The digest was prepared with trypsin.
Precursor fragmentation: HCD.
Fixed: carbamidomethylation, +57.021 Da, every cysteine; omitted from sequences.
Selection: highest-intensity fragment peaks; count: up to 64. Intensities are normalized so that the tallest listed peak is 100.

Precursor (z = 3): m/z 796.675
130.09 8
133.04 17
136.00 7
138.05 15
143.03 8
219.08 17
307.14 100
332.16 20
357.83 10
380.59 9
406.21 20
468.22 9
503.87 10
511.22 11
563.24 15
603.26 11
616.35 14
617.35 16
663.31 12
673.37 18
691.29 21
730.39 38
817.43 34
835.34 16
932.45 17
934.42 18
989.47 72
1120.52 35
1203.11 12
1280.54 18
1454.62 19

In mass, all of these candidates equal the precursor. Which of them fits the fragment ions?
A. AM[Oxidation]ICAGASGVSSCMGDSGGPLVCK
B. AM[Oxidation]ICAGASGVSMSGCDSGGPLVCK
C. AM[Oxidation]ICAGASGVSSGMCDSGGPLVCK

A, AM[Oxidation]ICAGASGVSSCMGDSGGPLVCK.

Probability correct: 99%
Matched peaks: 307.14 -> y2, 989.47 -> y10, 730.39 -> y7, 1120.52 -> y11, 817.43 -> y8, 691.29 -> b7, 332.16 -> b3, 406.21 -> y3, 1454.62 -> y14, 673.37 -> y6, 934.42 -> b10, 1280.54 -> y12, 932.45 -> y9, 219.08 -> b2, 133.04 -> C(cam) immonium, 835.34 -> b9, 563.24 -> b5, 616.35 -> y5, 130.09 -> y1-NH3